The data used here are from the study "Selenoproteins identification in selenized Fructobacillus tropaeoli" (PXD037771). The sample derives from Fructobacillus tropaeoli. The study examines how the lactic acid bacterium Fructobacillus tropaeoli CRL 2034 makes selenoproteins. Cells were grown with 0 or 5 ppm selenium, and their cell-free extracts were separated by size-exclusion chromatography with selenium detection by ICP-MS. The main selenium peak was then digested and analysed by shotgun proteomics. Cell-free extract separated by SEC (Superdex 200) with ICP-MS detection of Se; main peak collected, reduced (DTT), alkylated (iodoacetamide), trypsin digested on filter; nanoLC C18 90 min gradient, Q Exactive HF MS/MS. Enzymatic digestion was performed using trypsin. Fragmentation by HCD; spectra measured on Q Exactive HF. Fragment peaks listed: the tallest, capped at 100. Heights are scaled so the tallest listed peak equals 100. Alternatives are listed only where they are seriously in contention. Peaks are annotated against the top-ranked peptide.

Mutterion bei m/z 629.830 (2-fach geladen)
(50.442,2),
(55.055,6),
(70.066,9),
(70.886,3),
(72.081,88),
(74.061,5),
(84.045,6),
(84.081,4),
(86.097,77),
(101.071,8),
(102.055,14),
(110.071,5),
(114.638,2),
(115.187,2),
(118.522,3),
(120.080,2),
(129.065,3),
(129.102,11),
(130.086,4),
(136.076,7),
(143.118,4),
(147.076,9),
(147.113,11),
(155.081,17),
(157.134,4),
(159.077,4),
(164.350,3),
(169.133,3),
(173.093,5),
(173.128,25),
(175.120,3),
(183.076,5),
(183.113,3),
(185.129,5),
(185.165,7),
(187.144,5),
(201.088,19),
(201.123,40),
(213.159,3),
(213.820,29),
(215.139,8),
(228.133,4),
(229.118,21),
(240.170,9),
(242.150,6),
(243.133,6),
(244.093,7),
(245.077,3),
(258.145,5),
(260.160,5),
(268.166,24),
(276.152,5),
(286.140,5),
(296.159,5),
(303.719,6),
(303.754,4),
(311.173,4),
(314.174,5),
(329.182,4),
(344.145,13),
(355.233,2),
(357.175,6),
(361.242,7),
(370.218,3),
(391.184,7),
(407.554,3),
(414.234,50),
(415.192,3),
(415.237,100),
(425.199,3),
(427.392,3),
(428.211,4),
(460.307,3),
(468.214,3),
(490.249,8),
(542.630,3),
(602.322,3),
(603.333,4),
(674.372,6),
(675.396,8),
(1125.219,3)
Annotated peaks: 147.113 -> y_1 | 276.152 -> y_2 | 391.184 -> y_3 | 490.249 -> y_4 | 603.333 -> y_5 | 674.372 -> y_6 | 229.118 -> b_2 | 344.145 -> b_3 | 129.102 -> y_1-H2O | 130.086 -> y_1-NH3 | 258.145 -> y_2-H2O | 414.234 -> y_8-NH3^2 | 201.123 -> a_2 | 101.071 -> internal-AG-CO | 129.065 -> internal-AG | 157.134 -> internal-IA-CO | 185.129 -> internal-IA | 185.165 -> internal-IV-CO | 213.159 -> internal-IV | 242.150 -> internal-AGI | 244.093 -> internal-DAG | 245.077 -> internal-ED | 355.233 -> internal-GIAI | 357.175 -> internal-DAGI | 72.081 -> immonium V | 84.045 -> immonium E-H2O | 84.081 -> immonium K-NH3 | 86.097 -> immonium L/I | 102.055 -> immonium E
Shortlist: {"VEDAGIAIVDEK": "very strong"}
Modified residues: none | Explained intensity: 51% | Cleavages seen: 8 of 11 | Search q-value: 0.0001 | Protein match: RNA polymerase sigma factor SigA (sigA, A0A3F3GWJ7) | Protein positions: 112-123 | Protein's organism: Fructobacillus tropaeoli | Order not fixed by the main ion series: V1-E2, A4-I6